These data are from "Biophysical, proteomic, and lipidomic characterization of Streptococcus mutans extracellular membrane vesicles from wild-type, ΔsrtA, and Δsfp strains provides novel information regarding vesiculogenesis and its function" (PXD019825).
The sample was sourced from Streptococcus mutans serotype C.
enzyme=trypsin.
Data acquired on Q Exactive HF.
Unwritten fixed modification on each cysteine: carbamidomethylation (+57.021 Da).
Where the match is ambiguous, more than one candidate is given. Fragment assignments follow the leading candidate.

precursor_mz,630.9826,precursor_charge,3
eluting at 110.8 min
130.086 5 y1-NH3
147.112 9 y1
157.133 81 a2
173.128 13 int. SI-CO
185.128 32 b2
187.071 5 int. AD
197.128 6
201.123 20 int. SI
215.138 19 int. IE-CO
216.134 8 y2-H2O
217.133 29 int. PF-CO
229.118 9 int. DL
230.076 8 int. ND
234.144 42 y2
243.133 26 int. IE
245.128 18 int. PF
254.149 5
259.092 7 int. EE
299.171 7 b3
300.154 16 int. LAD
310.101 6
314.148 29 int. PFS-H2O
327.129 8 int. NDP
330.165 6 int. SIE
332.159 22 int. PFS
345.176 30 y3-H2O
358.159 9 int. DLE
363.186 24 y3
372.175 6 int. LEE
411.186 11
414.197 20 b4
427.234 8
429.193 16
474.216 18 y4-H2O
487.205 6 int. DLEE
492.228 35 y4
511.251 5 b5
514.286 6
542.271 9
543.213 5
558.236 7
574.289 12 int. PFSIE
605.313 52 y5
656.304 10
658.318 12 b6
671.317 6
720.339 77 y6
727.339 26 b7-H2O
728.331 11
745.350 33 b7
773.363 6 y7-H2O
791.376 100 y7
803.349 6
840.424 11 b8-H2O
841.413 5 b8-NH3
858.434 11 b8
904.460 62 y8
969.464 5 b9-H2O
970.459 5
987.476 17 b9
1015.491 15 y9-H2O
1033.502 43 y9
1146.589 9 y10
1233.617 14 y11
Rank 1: AINDPFSIELADLEESK - near certain
Modified residues: none | Elemental formula: C83H131N19O31 | Bond coverage: 15 of 16 | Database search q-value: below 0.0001 | Source protein: Phosphoglucomutase (IGS65_002860, A0AAX1K4R5) | Residues: 177-193 | Organism: Streptococcus mutans | Observed mass: 1889.926 Da | Residues whose order the peaks leave open: A1-I2